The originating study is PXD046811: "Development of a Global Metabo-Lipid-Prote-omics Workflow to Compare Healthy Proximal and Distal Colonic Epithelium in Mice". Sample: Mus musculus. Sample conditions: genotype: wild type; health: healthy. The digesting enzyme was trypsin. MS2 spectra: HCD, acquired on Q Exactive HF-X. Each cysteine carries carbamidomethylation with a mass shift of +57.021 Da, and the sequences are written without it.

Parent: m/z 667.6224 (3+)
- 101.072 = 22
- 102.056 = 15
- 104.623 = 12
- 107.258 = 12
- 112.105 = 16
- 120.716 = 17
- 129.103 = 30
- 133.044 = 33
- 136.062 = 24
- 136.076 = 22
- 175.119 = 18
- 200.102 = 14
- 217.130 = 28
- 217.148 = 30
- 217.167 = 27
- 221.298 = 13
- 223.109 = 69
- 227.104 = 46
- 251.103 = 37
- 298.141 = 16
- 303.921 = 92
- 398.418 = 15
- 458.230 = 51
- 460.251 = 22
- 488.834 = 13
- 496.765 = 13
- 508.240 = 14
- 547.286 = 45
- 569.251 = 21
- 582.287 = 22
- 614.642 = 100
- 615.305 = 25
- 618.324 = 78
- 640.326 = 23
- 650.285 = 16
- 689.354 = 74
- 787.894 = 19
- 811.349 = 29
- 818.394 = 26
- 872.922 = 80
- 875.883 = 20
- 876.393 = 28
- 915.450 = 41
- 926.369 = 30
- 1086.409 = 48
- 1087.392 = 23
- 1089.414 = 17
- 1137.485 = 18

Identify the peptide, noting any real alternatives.
#1 KSYESSEDCPEAASSPTR (prob. 99%)

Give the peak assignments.
y_1	175.119
y_4	460.251
y_5	547.286
y_6	618.324
y_7	689.354
y_8	818.394
y_9	915.450
y_9++	458.230
b_4	508.240
b_5++	298.141
b_7	811.349
b_8	926.369
b_9	1086.409
imm. E	102.056
imm. C(cam)	133.044
imm. Y	136.076

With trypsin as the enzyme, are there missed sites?
1 in total, after K1.

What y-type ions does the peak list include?
y1, y4, y5, y6, y7, y8 and y9.

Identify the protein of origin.
RNA demethylase ALKBH5 (Alkbh5, Q3TSG4), residues 371 to 388.